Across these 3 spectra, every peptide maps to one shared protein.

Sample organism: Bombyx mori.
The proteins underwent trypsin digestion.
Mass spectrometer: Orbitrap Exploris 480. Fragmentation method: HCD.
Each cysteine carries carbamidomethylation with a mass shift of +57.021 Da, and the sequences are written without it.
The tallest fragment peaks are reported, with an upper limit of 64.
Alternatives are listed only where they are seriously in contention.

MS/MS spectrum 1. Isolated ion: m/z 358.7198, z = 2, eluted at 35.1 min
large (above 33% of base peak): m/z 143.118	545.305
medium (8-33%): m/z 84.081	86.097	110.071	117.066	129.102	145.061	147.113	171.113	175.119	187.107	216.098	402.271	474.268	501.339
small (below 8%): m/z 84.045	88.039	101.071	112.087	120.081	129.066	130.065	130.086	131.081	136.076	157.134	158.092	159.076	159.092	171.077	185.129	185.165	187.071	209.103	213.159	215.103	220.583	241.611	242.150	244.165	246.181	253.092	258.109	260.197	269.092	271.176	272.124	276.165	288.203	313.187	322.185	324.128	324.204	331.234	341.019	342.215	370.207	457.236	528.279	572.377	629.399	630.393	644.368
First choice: SGAVAALK
Conf.: 99%
Fragment matches: 147.113 = y1 | 260.197 = y2 | 331.234 = y3 | 402.271 = y4 | 501.339 = y5 | 572.377 = y6 | 629.399 = y7 | 145.061 = b2 | 216.098 = b3 | 457.236 = b6 | 129.102 = y1-18 | 130.086 = y1-17 | 117.066 = a2 | 242.150 = int(AVA) | 313.187 = int(AVAA) | 84.081 = K-17 immonium | 86.097 = L/I immonium

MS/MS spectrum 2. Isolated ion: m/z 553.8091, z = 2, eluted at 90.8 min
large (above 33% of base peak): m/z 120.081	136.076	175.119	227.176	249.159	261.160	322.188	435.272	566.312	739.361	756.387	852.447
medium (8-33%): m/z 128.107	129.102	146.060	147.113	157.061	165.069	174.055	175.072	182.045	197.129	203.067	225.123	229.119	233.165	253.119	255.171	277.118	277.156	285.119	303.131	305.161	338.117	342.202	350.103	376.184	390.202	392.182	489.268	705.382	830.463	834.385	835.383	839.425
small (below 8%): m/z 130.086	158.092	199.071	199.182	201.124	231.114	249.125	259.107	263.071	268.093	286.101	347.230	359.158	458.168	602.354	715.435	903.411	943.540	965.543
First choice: YLDLILNDK
Conf.: 99%
Fragment matches: 147.113 = y1 | 376.184 = y3 | 489.268 = y4 | 602.354 = y5 | 715.435 = y6 | 830.463 = y7 | 943.540 = y8 | 277.156 = b2 | 392.182 = b3 | 129.102 = y1-18 | 130.086 = y1-17 | 359.158 = y3-17 | 249.159 = a2 | 342.202 = int(LDL) | 136.076 = Y immonium

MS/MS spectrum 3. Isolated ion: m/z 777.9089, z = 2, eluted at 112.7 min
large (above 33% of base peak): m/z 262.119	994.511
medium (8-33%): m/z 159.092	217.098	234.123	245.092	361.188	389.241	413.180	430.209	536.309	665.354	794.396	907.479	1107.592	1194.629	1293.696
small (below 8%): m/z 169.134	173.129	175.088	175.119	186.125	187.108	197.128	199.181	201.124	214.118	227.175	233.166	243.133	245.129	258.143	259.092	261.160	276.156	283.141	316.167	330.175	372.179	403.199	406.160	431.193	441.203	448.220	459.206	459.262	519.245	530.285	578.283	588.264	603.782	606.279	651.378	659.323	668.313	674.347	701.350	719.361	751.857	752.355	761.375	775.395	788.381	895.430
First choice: FNVSISLEEFIEK
Conf.: 99%
Fragment matches: 276.156 = y2 | 389.241 = y3 | 536.309 = y4 | 665.354 = y5 | 794.396 = y6 | 907.479 = y7 | 994.511 = y8 | 1107.592 = y9 | 1194.629 = y10 | 1293.696 = y11 | 262.119 = b2 | 361.188 = b3 | 448.220 = b4 | 258.143 = y2-18 | 245.092 = b2-17 | 430.209 = b4-18 | 431.193 = b4-17 | 234.123 = a2 | 173.129 = int(SI-28) | 186.125 = int(NV-28) | 187.108 = int(VS) | 201.124 = int(SI) | 214.118 = int(NV) | 233.166 = int(FI-28) | 243.133 = int(LE) | 259.092 = int(EE) | 261.160 = int(FI) | 372.179 = int(LEE) | 406.160 = int(EEF) | 519.245 = int(LEEF)

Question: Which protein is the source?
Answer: Lysine--tRNA ligase (101740883, A0A8R2AK49).

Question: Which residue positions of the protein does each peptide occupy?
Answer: SGAVAALK (78-85), FNVSISLEEFIEK (98-110), YLDLILNDK (230-238).

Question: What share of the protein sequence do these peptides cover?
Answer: 30 of 598 residues covered (5%).